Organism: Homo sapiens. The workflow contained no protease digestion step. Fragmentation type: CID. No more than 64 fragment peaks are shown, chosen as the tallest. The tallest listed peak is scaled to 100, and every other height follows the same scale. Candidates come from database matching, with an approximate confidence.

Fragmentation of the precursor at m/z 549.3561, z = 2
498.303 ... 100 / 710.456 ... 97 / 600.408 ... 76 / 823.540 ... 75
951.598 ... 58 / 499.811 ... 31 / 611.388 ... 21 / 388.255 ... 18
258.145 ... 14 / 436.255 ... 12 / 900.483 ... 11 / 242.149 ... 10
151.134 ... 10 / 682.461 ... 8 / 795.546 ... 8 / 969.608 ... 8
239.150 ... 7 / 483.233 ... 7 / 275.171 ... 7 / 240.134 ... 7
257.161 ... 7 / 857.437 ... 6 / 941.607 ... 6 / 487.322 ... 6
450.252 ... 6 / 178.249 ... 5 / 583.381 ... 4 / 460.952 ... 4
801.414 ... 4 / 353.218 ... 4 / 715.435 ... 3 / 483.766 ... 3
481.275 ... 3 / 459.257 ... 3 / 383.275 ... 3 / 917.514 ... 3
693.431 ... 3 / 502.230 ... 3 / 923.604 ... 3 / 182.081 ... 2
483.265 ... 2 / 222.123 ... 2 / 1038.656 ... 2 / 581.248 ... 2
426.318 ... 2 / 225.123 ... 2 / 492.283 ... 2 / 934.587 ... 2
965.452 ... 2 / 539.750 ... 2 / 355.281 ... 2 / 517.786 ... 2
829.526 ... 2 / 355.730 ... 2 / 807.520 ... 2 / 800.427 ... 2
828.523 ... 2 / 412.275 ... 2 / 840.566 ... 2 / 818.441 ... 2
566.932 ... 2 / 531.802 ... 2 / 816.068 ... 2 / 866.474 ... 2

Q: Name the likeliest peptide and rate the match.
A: RIIDLVLQK
P(correct): 99%

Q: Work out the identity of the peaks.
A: {"y2": 275.171, "y3": 388.255, "y4": 487.322, "y5": 600.408, "y6": 715.435, "y7": 828.523, "y8": 941.607, "b3": 383.275, "b4": 498.303, "b5": 611.388, "b6": 710.456, "b6^2": 355.730, "b7": 823.540, "b7^2": 412.275, "b8": 951.598, "y2-18": 257.161, "y2-17": 258.145, "y5-17": 583.381, "b4-17": 481.275, "b6-17": 693.431, "a3": 355.281, "a6": 682.461, "a7": 795.546, "a8": 923.604, "int. LQ": 242.149, "y7 iso1": 829.526}

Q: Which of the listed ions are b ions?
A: b3, b4, b5, b6, b7 and b8.

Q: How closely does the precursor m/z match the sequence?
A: We calculate m/z 549.3557, so the error is +0.7 ppm.

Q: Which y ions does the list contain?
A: y2, y3, y4, y5, y6, y7 and y8.